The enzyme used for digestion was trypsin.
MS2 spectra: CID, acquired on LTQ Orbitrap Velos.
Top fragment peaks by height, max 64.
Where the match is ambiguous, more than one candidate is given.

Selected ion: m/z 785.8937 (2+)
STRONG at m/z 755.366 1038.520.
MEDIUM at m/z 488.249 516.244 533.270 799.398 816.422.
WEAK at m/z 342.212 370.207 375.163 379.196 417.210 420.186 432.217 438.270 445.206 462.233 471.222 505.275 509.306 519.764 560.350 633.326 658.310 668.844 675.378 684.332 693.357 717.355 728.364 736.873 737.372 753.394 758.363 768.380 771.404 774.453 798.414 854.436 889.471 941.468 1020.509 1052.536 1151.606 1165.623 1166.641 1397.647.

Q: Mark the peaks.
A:
432.217 → y4
658.310 → y6 +PE
755.366 → y7 +P
854.436 → y8 +V
941.468 → y9 +S
1038.520 → y10 +P
519.764 → y10 2+
1151.606 → y11 +L
633.326 → y12 2+ +N
668.844 → y13 2+ +A
420.186 → b4
533.270 → b5 +L
717.355 → b7 +PS
816.422 → b8 +V
462.233 → y9-H2O 2+
1020.509 → y10-H2O
516.244 → b5-NH3
798.414 → b8-H2O
799.398 → b8-NH3
505.275 → a5
370.207 → AANL internal

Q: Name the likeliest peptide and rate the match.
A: YAANLPSVPPEDAAR [0.99]

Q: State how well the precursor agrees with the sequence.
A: The m/z should be 785.8966 in theory, so the error is -3.7 ppm.

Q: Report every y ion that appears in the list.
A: y4, y6, y7, y8, y9, y10, y11, y12 and y13.